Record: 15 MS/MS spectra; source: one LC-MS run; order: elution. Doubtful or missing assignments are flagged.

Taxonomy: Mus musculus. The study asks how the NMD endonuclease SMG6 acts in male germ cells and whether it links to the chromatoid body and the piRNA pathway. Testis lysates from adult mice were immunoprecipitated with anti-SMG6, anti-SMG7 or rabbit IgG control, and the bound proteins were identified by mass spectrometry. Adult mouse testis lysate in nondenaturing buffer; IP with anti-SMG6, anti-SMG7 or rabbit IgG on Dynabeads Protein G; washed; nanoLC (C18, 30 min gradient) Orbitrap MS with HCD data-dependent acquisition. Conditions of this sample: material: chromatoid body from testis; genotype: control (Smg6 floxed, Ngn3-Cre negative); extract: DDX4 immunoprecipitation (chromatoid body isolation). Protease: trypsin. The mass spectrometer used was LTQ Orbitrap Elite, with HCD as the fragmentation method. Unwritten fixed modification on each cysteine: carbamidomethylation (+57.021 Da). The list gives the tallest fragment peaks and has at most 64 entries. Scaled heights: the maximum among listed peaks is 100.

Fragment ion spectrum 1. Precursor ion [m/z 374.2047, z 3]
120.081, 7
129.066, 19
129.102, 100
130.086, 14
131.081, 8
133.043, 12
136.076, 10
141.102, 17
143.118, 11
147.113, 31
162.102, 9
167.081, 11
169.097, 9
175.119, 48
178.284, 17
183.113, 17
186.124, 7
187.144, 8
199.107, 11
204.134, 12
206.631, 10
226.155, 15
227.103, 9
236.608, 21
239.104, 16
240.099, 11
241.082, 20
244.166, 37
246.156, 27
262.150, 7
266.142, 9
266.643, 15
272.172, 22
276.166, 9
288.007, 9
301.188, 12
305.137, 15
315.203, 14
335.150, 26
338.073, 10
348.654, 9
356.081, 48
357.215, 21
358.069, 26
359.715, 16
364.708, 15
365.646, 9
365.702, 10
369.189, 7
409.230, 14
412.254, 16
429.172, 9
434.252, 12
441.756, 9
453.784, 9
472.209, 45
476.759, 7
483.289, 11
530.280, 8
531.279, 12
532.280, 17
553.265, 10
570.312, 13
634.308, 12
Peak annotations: 129.102 (y1-H2O), 130.086 (y1-NH3), 147.113 (y1), 206.631 (y4^2), 226.155 (y2-H2O), 227.103 (a2), 244.166 (y2), 315.203 (y3), 412.254 (y4), 483.289 (y5)
Possible identities:
#1 [Acetyl]-PDPAKSAPAPK - 90%
Explained intensity: 24%
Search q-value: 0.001

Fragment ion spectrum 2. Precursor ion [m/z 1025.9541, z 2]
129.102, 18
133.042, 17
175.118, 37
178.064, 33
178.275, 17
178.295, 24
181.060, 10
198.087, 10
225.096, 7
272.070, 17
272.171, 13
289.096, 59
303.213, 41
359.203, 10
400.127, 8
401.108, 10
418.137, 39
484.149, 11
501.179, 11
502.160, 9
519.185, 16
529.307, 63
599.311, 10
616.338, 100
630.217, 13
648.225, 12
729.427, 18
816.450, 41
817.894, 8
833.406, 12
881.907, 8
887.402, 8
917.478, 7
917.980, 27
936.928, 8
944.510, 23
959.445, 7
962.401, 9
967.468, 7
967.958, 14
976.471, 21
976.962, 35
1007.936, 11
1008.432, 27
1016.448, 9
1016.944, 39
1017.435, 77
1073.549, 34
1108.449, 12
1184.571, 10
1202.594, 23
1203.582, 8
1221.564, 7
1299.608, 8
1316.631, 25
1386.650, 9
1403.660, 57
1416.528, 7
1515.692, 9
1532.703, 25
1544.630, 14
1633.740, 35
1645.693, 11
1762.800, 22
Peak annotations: 133.042 (a1), 175.118 (y1), 272.070 (b2-NH3), 289.096 (b2), 303.213 (y2), 400.127 (b3-H2O), 401.108 (b3-NH3), 418.137 (b3), 501.179 (b4-H2O), 502.160 (b4-NH3), 519.185 (b4), 529.307 (y4), 599.311 (y5-NH3), 616.338 (y5), 630.217 (b5-H2O), 648.225 (b5), 729.427 (y6), 816.450 (y7), 881.907 (y15^2), 936.928 (y16-H2O^2), 944.510 (y8), 1016.944 (precursor-H2O^2), 1017.435 (precursor-NH3^2), 1073.549 (y9), 1184.571 (y10-H2O), 1202.594 (y10), 1299.608 (y11-NH3), 1316.631 (y11), 1386.650 (y12-NH3), 1403.660 (y12), 1515.692 (y13-NH3), 1532.703 (y13), 1633.740 (y14), 1762.800 (y15)
Possible identities:
#1 CQETESNEEQSISPEKR - 99%
Explained intensity: 69%
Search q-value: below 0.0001
From protein: A-kinase anchor protein 12 (Akap12, Q9WTQ5)

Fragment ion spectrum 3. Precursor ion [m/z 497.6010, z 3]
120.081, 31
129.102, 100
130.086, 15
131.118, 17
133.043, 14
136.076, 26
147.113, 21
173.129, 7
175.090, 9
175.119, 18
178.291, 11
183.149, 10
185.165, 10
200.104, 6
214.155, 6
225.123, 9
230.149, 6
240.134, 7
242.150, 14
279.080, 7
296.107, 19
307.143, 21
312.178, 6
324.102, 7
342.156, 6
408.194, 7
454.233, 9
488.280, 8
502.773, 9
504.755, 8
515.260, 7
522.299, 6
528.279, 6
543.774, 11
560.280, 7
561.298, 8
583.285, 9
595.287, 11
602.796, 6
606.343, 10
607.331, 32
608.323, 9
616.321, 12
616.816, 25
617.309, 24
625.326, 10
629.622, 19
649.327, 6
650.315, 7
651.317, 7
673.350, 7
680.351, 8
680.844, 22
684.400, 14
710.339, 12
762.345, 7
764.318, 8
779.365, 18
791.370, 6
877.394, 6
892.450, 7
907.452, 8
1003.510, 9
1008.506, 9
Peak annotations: 129.102 (y1-H2O), 130.086 (y1-NH3), 133.043 (imm(C(cam))), 147.113 (y1), 214.155 (a2), 225.123 (b2-NH3), 242.150 (b2), 307.143 (y2), 454.233 (y7^2), 504.755 (y8^2), 561.298 (y9^2), 616.321 (y10-H2O^2), 616.816 (y10-NH3^2), 625.326 (y10^2), 650.315 (y5), 680.351 (y11-H2O^2), 680.844 (y11-NH3^2), 762.345 (y6-NH3), 779.365 (y6), 907.452 (y7), 1008.506 (y8)
Possible identities:
#1 LQQLTKEETICK - 99%
Explained intensity: 43%
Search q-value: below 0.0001
From protein: Ankyrin repeat, SAM and basic leucine zipper domain-containing protein 1 (Asz1, Q8VD46)

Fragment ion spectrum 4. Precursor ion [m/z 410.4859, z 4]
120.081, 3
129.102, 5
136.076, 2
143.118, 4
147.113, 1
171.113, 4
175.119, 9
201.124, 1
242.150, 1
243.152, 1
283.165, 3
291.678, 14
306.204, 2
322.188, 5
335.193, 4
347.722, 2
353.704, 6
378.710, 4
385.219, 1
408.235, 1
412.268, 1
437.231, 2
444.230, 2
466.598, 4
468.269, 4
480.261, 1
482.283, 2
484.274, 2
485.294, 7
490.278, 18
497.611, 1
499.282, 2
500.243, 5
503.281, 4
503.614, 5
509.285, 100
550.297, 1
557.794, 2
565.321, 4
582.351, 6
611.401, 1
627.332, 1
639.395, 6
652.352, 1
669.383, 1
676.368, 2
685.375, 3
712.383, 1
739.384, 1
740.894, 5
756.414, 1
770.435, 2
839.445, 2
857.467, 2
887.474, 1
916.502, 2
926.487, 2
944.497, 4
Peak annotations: 175.119 (y1), 242.150 (int(QI)), 378.710 (y6^2), 408.235 (y3-NH3), 509.285 (y4-NH3), 676.368 (b12^2), 739.384 (y6-NH3), 756.414 (y6)
Possible identities:
#1 KAAQIRSQVMTHLR - 60%
#2 none of these - 40%

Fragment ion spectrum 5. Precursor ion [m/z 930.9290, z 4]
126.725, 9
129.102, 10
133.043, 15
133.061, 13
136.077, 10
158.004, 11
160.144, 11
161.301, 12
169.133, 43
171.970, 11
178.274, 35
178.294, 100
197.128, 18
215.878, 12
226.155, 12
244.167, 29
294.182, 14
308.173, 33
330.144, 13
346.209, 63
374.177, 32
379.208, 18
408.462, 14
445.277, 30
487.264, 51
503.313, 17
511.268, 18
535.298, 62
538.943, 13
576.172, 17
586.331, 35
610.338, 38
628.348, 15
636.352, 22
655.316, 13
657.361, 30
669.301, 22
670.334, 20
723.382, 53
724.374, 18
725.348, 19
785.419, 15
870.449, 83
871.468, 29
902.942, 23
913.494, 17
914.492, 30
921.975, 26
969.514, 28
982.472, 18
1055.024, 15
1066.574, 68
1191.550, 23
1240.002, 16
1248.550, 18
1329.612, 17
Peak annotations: 129.102 (y1-H2O), 133.043 (imm(C(cam))), 226.155 (y2-H2O), 244.167 (y2), 308.173 (b3), 330.144 (int(NQS)), 379.208 (b4), 535.298 (y5), 636.352 (y6), 723.382 (y7), 725.348 (b14^2), 870.449 (y8), 902.942 (b17^2), 969.514 (y9), 1066.574 (y10)
Possible identities:
#1 LGHASTNQSDTSHLLNQTGGSSGEDCPVFSTPGHPK - 90%
Explained intensity: 33%
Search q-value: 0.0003
From protein: RNA-binding protein 27 (Rbm27, Q5SFM8)

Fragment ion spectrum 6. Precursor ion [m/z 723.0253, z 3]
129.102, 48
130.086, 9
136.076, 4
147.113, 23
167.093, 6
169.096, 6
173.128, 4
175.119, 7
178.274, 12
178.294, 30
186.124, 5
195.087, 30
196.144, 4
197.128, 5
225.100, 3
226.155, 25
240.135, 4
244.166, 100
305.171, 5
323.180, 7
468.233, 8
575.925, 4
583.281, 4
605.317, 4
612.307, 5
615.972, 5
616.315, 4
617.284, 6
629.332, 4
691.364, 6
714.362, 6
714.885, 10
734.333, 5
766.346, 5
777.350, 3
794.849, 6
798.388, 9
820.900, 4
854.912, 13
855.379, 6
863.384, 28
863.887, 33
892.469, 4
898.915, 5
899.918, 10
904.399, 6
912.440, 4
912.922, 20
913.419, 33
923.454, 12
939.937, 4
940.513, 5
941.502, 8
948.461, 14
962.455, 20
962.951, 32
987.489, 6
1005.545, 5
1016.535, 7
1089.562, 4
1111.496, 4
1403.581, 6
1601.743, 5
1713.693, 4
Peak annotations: 129.102 (y1-H2O), 130.086 (y1-NH3), 136.076 (imm(Y)), 147.113 (y1), 167.093 (a2), 195.087 (b2), 226.155 (y2-H2O), 244.166 (y2), 305.171 (b3-H2O), 323.180 (b3), 468.233 (b4-H2O), 617.284 (b5), 863.384 (b14^2), 863.887 (b14^2+i), 904.399 (b15-NH3^2), 912.922 (b15^2), 913.419 (b15^2+i), 962.455 (b16^2), 962.951 (b16^2+i)
Possible identities:
#1 HGKYMACCLLYRGDVVPK - 90%
Explained intensity: 61%
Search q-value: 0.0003

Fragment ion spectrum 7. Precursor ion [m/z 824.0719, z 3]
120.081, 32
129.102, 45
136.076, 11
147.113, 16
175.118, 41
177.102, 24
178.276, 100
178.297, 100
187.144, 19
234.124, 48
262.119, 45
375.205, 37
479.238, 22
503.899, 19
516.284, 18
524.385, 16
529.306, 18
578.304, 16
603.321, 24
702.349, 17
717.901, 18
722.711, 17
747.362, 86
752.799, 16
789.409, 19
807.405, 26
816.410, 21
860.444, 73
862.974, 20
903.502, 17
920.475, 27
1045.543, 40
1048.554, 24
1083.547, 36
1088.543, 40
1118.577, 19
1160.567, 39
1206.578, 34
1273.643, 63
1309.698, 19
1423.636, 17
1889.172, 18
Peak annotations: 175.118 (y1), 479.238 (b4), 578.304 (b5), 747.362 (y6), 789.409 (b7-H2O), 807.405 (b7), 860.444 (y7), 1048.554 (b9), 1206.578 (y10)
Possible identities:
#1 VNQHVQTLQSECSVLSENLER - 90%
Explained intensity: 25%
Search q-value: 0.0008
From protein: Testis-specific serine kinase substrate (Tsks, O54887)
Further peaks fit a co-eluting peptide: NFILDQTNVSAAAQR (2+, m/z 824.43): 262.119 (b2), 375.205 (b3), 603.321 (y6), 1045.543 (y10), 1160.567 (y11), 1273.643 (y12)

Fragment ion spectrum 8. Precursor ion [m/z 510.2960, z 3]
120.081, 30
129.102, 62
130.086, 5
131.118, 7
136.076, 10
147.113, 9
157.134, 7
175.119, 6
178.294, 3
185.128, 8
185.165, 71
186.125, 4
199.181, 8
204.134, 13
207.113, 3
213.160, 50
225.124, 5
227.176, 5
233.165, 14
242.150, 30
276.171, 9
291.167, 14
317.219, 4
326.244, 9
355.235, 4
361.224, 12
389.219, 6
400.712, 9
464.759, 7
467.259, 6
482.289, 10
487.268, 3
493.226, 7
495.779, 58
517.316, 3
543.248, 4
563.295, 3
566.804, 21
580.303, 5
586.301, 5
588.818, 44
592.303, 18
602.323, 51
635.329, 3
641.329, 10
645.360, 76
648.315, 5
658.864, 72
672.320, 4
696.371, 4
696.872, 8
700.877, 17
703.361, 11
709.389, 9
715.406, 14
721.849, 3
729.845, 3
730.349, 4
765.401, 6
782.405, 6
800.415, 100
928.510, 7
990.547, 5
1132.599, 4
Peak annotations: 120.081 (imm(F)), 129.102 (y1-H2O), 130.086 (y1-NH3), 147.113 (y1), 157.134 (int(LA-CO)), 185.128 (int(LA)), 185.165 (a2), 186.125 (y2-H2O), 199.181 (int(LL-CO)), 204.134 (y2), 213.160 (b2), 227.176 (int(LL)), 242.150 (int(LAG)), 276.171 (int(FK)), 291.167 (y3), 326.244 (b3), 355.235 (int(LLAG)), 389.219 (int(LAGF)), 400.712 (y8^2), 464.759 (y9^2), 493.226 (y5), 566.804 (y11^2), 602.323 (y12^2), 658.864 (y13^2), 703.361 (y7), 715.406 (y14^2), 782.405 (y8-H2O), 800.415 (y8), 928.510 (y9), 1132.599 (y11)
Possible identities:
#1 VLLAGFKPPLSDSGK - 99%
Explained intensity: 63%
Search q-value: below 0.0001
From protein: RING finger protein 17 (Rnf17, Q99MV7)

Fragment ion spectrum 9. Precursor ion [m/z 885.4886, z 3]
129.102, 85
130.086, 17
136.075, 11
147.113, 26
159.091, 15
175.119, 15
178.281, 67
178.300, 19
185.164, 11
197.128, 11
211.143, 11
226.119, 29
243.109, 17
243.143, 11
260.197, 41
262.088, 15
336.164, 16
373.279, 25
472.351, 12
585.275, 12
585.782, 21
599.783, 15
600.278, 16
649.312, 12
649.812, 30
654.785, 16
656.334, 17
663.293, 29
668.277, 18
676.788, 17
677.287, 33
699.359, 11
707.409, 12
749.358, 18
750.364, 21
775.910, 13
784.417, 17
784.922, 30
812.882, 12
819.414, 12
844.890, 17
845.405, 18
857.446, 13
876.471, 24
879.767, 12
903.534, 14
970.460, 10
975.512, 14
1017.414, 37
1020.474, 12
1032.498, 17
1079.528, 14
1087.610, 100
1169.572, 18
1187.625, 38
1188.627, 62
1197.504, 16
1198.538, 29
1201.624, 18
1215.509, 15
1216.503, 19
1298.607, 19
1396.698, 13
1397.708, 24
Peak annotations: 129.102 (y1-H2O), 130.086 (y1-NH3), 147.113 (y1), 243.109 (b2), 260.197 (y2), 656.334 (b6), 707.409 (y6), 775.910 (b14-NH3^2), 784.417 (b14^2), 784.922 (b14^2+i), 876.471 (b16^2), 903.534 (y8), 1087.610 (y10)
Possible identities:
#1 NQDKGISNLELNKLPSPVFAQTLK - 90%
Explained intensity: 29%
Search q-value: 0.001
From protein: M-phase phosphoprotein 8 (Mphosph8, Q3TYA6)

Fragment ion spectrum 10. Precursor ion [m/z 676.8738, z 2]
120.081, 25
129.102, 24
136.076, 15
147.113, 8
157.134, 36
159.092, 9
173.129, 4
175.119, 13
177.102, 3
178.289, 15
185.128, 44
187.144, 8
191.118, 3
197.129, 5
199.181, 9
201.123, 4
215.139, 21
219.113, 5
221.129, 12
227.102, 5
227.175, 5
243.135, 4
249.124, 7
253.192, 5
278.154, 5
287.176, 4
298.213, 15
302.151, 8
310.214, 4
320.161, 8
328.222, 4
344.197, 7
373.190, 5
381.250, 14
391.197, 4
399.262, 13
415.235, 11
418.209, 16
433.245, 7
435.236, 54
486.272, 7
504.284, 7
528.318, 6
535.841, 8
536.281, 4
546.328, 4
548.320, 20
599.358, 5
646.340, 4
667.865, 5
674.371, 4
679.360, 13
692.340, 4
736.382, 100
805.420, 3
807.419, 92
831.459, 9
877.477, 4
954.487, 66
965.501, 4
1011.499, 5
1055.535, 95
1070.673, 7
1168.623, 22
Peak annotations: 120.081 (imm(F)), 136.076 (imm(Y)), 157.134 (a2), 175.119 (y1), 185.128 (b2), 187.144 (int(IT-CO)), 191.118 (int(FA-CO)), 197.129 (int(IT-H2O)), 199.181 (int(LI-CO)), 215.139 (int(IT)), 219.113 (int(FA)), 221.129 (int(TF-CO)), 227.175 (int(LI)), 249.124 (int(TF)), 298.213 (b3), 302.151 (int(GMI)), 310.214 (int(LIT-H2O)), 320.161 (int(TFA)), 328.222 (int(LIT)), 373.190 (int(AGMI)), 381.250 (b4-H2O), 399.262 (b4), 418.209 (y3-NH3), 433.245 (int(ITFA)), 435.236 (y3), 528.318 (b5-H2O), 546.328 (b5), 548.320 (y4), 599.358 (b6-H2O), 667.865 (precursor-H2O^2), 679.360 (y5), 736.382 (y6), 807.419 (y7), 954.487 (y8), 1055.535 (y9), 1168.623 (y10)
Possible identities:
#1 ALITFAGMIPYR - 99%
Explained intensity: 81%
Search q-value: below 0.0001
From protein: Nuclear pore complex protein Nup93 (Nup93, Q8BJ71)

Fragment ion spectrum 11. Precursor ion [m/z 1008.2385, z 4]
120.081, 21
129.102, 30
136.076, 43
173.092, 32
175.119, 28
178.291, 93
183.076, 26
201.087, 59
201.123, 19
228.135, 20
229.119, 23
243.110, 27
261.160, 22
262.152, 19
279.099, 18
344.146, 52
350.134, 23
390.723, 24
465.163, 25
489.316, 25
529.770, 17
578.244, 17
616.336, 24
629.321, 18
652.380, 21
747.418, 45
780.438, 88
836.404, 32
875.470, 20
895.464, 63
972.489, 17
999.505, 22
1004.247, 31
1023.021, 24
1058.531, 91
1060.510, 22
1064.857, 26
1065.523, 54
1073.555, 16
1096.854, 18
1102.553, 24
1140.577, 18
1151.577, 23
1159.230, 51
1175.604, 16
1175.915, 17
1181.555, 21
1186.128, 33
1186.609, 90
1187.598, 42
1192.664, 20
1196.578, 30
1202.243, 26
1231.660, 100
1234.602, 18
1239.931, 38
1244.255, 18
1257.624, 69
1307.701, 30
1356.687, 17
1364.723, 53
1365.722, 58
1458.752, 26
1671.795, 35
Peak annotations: 120.081 (imm(F)), 136.076 (imm(Y)), 175.119 (y1), 201.123 (a2), 229.119 (b2), 262.152 (y2), 344.146 (b3), 350.134 (int(DYA)), 465.163 (int(DDYA)), 578.244 (b5), 616.336 (y10^2), 747.418 (y6), 875.470 (y7), 972.489 (y24^3), 1064.857 (y26^3), 1073.555 (y18^2), 1102.553 (y27^3), 1151.577 (y28^3), 1186.128 (y20^2), 1231.660 (y10), 1356.687 (y23-NH3^2)
Possible identities:
#1 LDDYAFLYNWDNEPKEDTTLQNLPMKQPFQLSR - 90%
Explained intensity: 29%
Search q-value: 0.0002
From protein: Acrosomal protein KIAA1210 (Kiaa1210, E9Q0C6)

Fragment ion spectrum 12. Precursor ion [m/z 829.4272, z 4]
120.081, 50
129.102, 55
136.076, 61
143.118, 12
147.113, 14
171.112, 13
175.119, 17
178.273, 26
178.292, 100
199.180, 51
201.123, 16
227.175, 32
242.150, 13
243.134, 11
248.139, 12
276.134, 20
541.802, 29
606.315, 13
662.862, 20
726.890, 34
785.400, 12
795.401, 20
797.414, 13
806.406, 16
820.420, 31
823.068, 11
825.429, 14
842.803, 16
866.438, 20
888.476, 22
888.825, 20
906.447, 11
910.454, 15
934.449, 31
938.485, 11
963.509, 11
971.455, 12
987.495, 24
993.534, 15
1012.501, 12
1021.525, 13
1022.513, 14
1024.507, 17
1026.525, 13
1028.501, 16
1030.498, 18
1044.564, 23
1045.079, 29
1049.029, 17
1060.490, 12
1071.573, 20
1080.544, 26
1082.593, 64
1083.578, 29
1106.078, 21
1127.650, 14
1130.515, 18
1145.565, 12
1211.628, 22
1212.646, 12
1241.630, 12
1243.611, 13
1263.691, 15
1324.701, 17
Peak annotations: 120.081 (imm(F)), 136.076 (imm(Y)), 175.119 (y1), 199.180 (a2), 227.175 (b2), 541.802 (y9^2), 606.315 (y10^2), 662.862 (y11^2), 726.890 (y12^2), 795.401 (b13^2), 1082.593 (y9), 1211.628 (y10), 1241.630 (y20-H2O^2), 1324.701 (y11)
Possible identities:
#1 LLEFQLALKDCEECIQLEPTFIKGYTR - 90%
Explained intensity: 31%
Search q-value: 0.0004
From protein: Stress-induced-phosphoprotein 1 (Stip1, Q60864)

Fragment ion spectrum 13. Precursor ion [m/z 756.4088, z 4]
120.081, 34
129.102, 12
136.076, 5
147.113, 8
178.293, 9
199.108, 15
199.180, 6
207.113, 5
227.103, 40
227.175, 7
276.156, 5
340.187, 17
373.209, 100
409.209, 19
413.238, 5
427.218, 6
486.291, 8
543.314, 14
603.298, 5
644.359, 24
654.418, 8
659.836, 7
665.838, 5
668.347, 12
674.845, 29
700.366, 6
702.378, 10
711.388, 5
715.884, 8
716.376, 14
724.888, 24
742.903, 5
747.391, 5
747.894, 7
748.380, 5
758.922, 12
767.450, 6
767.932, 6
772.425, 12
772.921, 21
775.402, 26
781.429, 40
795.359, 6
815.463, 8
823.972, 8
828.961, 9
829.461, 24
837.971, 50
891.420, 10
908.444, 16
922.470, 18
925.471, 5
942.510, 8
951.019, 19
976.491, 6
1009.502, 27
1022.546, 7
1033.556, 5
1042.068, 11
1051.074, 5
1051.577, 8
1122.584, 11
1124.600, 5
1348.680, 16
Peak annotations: 120.081 (imm(F)), 129.102 (y1-H2O), 147.113 (y1), 199.108 (int(PE-CO)), 199.180 (int(LL-CO)), 227.103 (int(PE)), 227.175 (int(LL)), 276.156 (y2), 340.187 (int(LPE)), 373.209 (y3), 413.238 (int(GEIL)), 427.218 (int(PELS)), 486.291 (y4), 543.314 (y5), 644.359 (y6), 659.836 (b12-NH3^2), 665.838 (y12-H2O^2), 668.347 (b12^2), 674.845 (y12^2), 715.884 (b13-H2O^2), 716.376 (b13-NH3^2), 724.888 (b13^2), 772.425 (b14-H2O^2), 772.921 (b14-NH3^2), 775.402 (y7), 781.429 (b14^2), 795.359 (b7), 828.961 (b15-H2O^2), 829.461 (b15-NH3^2), 837.971 (b15^2), 891.420 (b8-NH3), 908.444 (b8), 922.470 (y8), 942.510 (b17-NH3^2), 951.019 (b17^2), 1009.502 (y9), 1042.068 (b19-H2O^2), 1051.074 (b19^2), 1051.577 (b19^2+i), 1122.584 (y10), 1348.680 (y12)
Possible identities:
#1 QNNHGMLLKGEILLLPELSFMTGIPEK - 99%
Explained intensity: 82%
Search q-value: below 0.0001
From protein: Piwi-like protein 2 (Piwil2, Q8CDG1)

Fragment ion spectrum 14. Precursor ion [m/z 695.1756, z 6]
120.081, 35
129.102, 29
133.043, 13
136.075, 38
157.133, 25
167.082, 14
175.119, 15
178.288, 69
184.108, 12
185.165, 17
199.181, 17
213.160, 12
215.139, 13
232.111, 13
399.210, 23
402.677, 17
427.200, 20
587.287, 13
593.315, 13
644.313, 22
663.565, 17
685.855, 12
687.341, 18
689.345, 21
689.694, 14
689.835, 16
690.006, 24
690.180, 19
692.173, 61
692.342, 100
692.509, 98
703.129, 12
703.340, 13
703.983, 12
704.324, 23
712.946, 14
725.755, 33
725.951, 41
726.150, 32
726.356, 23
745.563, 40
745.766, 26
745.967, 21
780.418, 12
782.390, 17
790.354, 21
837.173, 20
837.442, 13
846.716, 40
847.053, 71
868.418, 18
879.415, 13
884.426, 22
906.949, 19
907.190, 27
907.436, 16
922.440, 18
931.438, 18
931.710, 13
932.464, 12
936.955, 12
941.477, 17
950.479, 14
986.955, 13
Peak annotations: 133.043 (imm(C(cam))), 175.119 (y1), 232.111 (a2), 399.210 (y3), 402.677 (y7^2), 427.200 (b4-NH3), 587.287 (y5), 644.313 (y6), 692.173 (precursor-H2O^6), 692.342 (precursor-NH3^6), 692.509 (precursor-NH3^6+i), 703.983 (y20^3), 704.324 (y20^3+i), 846.716 (y24^3), 847.053 (y24^3+i), 884.426 (y25^3), 986.955 (y19^2)
Possible identities:
#1 QMALVLDRICTTLIGLEEHLNALDRAAGDGDCGSTHSR - 60%
#2 none of these - 40%

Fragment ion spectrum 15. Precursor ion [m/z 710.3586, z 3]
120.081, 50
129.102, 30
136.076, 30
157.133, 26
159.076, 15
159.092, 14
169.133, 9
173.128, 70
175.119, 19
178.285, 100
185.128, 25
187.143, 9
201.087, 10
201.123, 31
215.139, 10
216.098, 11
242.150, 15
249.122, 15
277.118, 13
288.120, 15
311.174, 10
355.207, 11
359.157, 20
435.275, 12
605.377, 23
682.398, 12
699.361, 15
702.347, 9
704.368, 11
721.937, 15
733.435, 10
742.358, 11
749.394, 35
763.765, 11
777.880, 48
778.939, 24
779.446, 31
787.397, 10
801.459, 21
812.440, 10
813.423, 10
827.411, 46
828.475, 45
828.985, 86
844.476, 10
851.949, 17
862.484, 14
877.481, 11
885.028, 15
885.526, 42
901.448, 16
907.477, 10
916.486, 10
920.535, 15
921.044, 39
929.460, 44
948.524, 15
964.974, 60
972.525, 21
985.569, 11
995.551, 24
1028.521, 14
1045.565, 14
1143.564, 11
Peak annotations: 120.081 (imm(F)), 159.092 (imm(W)), 173.128 (a2), 175.119 (y1), 201.123 (b2), 242.150 (int(IAG)), 311.174 (b4-H2O), 742.358 (y12^2), 777.880 (y13^2), 827.411 (y14^2), 929.460 (y16^2), 964.974 (y17^2)
Possible identities:
#1 SIAGFVASINEGMTRWFSR - 90%
Explained intensity: 28%
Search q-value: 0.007
From protein: Piwi-like protein 1 (Piwil1, Q9JMB7)